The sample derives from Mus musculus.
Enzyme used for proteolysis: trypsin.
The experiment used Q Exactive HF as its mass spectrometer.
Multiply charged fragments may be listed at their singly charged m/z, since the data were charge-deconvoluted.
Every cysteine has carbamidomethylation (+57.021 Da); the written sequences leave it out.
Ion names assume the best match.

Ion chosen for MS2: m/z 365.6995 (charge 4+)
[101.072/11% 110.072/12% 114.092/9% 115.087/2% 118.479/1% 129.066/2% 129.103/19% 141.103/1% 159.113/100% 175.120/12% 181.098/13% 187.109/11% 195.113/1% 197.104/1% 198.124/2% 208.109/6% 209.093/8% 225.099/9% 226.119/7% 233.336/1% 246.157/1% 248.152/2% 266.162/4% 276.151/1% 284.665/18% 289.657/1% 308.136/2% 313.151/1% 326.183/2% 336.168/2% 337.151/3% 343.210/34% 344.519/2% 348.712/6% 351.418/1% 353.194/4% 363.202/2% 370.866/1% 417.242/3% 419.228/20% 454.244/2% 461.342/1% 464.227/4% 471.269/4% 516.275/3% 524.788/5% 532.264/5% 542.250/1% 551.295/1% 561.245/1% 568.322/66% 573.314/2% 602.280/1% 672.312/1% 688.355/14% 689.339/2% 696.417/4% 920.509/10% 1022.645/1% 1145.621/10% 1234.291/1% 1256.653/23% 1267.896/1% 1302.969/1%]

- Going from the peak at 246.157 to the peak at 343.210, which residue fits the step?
  The peaks are 97.053 apart, matching proline (P) with residue mass 97.053.

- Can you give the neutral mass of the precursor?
  Taking the proton mass 1.00728 off the m/z and then multiplying by 4 gives 1458.769 Da.

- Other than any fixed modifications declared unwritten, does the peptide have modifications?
  None.

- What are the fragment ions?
  - 159.113: a2
- 568.322: y5
- 343.210: y3
- 1256.653: y11-NH3
- 284.665: y5++
- 175.120: y1
- 110.072: imm(H)
- 101.072: imm(Q)
- 187.109: b2
- 920.509: y8
- 1145.621: y10
- 225.099: int. SH
- 226.119: int. QP
- 348.712: y6++
- 524.788: y9++
- 696.417: y6
- 353.194: int. SHK
- 471.269: y4
- 266.162: int. HK
- 516.275: y9-NH3++
- 417.242: y7++
- 326.183: y3-NH3
- 198.124: int. QP-CO
- 573.314: y10++
- 454.244: y4-NH3
- 313.151: int. PQS
- 551.295: y5-NH3
- 246.157: y2
- 197.104: int. SH-CO
- 276.151: y5-NH3++

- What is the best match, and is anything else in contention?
  SVQPQSHKPQPAR
Match probability: 99%